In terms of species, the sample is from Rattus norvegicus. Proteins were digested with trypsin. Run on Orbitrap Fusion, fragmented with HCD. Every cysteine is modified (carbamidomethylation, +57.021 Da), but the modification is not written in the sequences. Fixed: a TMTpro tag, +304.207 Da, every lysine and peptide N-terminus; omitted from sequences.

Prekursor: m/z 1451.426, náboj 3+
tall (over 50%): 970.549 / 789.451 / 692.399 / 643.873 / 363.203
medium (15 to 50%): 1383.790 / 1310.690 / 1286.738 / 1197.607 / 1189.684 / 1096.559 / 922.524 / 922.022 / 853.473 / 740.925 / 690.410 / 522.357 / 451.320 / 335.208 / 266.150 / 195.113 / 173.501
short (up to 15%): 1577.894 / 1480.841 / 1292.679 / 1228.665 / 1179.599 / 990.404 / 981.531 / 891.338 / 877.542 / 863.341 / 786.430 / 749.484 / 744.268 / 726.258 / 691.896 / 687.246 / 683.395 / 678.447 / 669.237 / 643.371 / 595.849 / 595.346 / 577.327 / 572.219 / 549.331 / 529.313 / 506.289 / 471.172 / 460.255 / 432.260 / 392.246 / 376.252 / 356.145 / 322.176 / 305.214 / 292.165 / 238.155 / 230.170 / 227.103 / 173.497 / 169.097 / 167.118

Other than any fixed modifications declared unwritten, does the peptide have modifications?
No.

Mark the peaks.
451.32,y1 +K
522.36,y2 +A
678.45,y4 +GV
749.48,y5 +A
877.54,y6 +Q
1189.68,y10
595.35,y10(2+)
1286.74,y11 +P
643.87,y11(2+)
1383.79,y12 +P
692.40,y12(2+)
1480.84,y13 +P
740.93,y13(2+)
1577.89,y14 +P
789.45,y14(2+)
922.02,y17(2+) +PPA
970.55,y18(2+) +P
392.25,b1 +S
506.29,b2 +N
577.33,b3 +A
690.41,b4 +L
853.47,b5 +Y
981.53,b6 +Q
1096.56,b7 +D
1197.61,b8 +T
1310.69,b9 +L
683.40,y12-H2O(2+)
1179.60,b8-H2O
1292.68,b9-H2O
549.33,a3
167.12,int. PP-CO
169.10,int. PA
195.11,int. PP
227.10,int. PE
266.15,int. PPA
292.17,int. PPP
356.15,int. PEE
363.20,int. PPPA
460.26,int. PPPAP
471.17,int. PEED
572.22,int. PEEDT
687.25,int. PEEDTD
305.21,cleaved tag
595.85,y10(2+) 13C
922.52,y17(2+) 13C

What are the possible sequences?
SNALYQDTLPEEDTDGFVIPPPAPPPPPGSAQAGVAK 0.99

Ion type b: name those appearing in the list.
b1, b2, b3, b4, b5, b6, b7, b8 and b9.

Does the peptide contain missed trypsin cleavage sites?
There are none.

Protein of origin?
SH3 and multiple ankyrin repeat domains protein 2 (Shank2, Q9QX74), residues 1184 to 1220; number of other genes with the same peptide: 1.

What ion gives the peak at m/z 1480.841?
The peak at m/z 1480.841 is y13: the last 13 residues (PPPPGSAQAGVAK), charge 1+.